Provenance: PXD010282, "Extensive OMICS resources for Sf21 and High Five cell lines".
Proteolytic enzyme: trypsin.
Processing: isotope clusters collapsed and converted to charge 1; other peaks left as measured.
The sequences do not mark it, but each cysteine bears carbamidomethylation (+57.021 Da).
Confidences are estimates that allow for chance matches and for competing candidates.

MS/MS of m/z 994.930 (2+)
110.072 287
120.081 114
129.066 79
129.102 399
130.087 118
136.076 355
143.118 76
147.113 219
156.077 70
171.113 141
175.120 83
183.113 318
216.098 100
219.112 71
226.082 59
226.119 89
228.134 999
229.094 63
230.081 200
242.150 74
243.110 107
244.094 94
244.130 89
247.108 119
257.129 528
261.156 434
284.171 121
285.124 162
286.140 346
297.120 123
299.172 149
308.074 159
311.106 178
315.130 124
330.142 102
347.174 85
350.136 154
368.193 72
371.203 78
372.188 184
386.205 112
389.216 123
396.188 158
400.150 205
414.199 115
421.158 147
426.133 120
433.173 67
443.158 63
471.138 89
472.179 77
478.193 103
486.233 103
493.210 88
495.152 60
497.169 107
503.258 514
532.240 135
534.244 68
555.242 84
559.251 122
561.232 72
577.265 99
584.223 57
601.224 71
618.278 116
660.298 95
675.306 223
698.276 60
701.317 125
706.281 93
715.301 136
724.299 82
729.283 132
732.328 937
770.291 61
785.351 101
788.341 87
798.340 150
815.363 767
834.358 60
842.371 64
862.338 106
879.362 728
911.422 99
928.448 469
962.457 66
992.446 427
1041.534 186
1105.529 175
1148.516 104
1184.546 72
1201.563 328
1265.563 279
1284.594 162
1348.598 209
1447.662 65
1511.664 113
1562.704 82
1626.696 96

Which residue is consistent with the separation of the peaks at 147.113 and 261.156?
Here the gap is 114.043, a match for asparagine (N) with its residue mass of 114.043.

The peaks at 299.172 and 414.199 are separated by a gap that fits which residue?
The gap amounts to 115.027; the matching residue is aspartate (D) at residue mass 115.027.

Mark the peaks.
228.134 -> b3; 732.328 -> y7; 815.363 -> y8-CH4SO; 879.362 -> y8; 503.258 -> y4; 928.448 -> y9-CH4SO; 261.156 -> y2; 992.446 -> y9; 129.102 -> y1-H2O; 136.076 -> immonium Y; 286.140 -> internal-VAD; 1201.563 -> y11-CH4SO; 1265.563 -> y11; 675.306 -> y6; 147.113 -> y1; 1348.598 -> y12-CH4SO; 1041.534 -> y10-CH4SO; 372.188 -> y3-NH3; 311.106 -> internal-YM[+15.9949]; 1105.529 -> y10; 308.074 -> internal-M[+15.9949]C; 396.188 -> b5-H2O; 350.136 -> internal-ADY; 299.172 -> b4; 421.158 -> internal-M[+15.9949]CL; 171.113 -> internal-AV; 715.301 -> y7-NH3; 389.216 -> y3; 559.251 -> b6-H2O; 426.133 -> internal-DYM[+15.9949]; 130.087 -> y1-NH3; 414.199 -> b5; 1511.664 -> y13-CH4SO; 386.205 -> a5; 497.169 -> internal-ADYM[+15.9949]; 243.110 -> internal-NQ; 862.338 -> y8-NH3; 486.233 -> y4-NH3; 577.265 -> b6; 1626.696 -> y14-CH4SO; 660.298 -> b7-CH4SO; 706.281 -> b7-H2O; 471.138 -> internal-YM[+15.9949]C; 244.130 -> y2-NH3; 788.341 -> y13 2+; 724.299 -> b7; 129.066 -> b2; 371.203 -> y3-H2O; 472.179 -> internal-DNQN; 143.118 -> internal-AV-CO; 242.150 -> internal-AVA; 534.244 -> internal-M[+15.9949]CLI; 584.223 -> internal-YM[+15.9949]CL

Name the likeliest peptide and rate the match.
GAVADYM[+15.9949]CLIM[+15.9949]GGDNQNK [very strong]